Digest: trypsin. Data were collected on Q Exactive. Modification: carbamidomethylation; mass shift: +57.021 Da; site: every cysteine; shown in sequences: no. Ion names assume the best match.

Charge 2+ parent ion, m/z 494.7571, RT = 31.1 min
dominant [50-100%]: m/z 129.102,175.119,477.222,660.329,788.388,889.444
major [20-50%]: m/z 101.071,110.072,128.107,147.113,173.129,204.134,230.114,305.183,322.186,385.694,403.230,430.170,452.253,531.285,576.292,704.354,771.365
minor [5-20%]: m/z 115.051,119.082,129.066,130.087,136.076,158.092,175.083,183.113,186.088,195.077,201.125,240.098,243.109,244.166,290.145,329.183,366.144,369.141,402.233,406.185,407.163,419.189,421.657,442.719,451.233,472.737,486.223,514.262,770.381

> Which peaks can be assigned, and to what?
175.119 y1, 290.145 y2, 403.230 y3, 531.285 y4, 660.329 y5, 788.388 y6, 889.444 y7, 201.125 b2, 329.183 b3, 158.092 y1-NH3, 514.262 y4-NH3, 770.381 y6-H2O, 771.365 y6-NH3, 385.694 y6-H2O++, 183.113 b2-H2O, 173.129 a2, 230.114 TQ internal, 101.071 imm Q

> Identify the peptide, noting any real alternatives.
VTQEQLDR - 99%

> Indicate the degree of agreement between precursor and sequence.
Since the calculated m/z is 494.7565, the error works out to +1.1 ppm.

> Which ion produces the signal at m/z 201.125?
Assignment for m/z 201.125: b2, i.e. the first 2 residues (VT), charge 1+.

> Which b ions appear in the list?
b2 and b3.